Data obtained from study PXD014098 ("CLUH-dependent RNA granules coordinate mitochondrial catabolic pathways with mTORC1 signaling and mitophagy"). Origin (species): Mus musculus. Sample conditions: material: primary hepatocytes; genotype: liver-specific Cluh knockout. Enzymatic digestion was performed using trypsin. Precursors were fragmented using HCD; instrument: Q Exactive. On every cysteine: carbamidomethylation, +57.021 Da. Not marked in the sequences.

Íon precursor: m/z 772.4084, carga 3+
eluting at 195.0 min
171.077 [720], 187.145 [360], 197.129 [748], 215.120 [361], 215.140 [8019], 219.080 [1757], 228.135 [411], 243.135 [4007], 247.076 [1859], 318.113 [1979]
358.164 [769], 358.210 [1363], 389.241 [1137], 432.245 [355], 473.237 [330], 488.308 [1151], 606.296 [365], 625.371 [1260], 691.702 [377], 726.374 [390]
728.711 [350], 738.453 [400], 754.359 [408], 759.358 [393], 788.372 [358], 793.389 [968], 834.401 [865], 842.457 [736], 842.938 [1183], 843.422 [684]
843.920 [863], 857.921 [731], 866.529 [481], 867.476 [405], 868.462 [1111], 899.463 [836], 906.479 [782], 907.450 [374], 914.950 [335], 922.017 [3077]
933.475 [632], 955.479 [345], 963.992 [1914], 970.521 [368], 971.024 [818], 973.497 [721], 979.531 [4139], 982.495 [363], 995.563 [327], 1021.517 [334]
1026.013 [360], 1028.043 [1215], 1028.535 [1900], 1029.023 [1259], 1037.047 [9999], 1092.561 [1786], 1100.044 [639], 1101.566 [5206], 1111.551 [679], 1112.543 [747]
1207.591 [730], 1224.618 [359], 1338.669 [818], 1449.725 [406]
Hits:
* IEDN(deam)GNFRLFLEQIHVLEK [almost certain]
Elemental formula: C105H163N27O32 | Precursor error: +3.3 ppm | Explained intensity: 61% | Bond coverage: 9 of 18 | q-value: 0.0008 | Measured neutral mass: 2314.203 Da
Ion assignments: {"y17++": 1037.047, "a2+": 215.140, "y18++": 1101.566, "y16++": 979.531, "b2+": 243.135, "y15++": 922.017, "b16++": 963.992, "y17-NH3++": 1028.535, "y18-H2O++": 1092.561, "y5+": 625.371, "y17-H2O++": 1028.043, "y4+": 488.308, "y3+": 389.241, "y16-NH3++": 971.024, "b3+": 358.164, "y6+": 738.453, "y17+++": 691.702, "y16-H2O++": 970.521, "b16-NH3++": 955.479, "y8+": 995.563}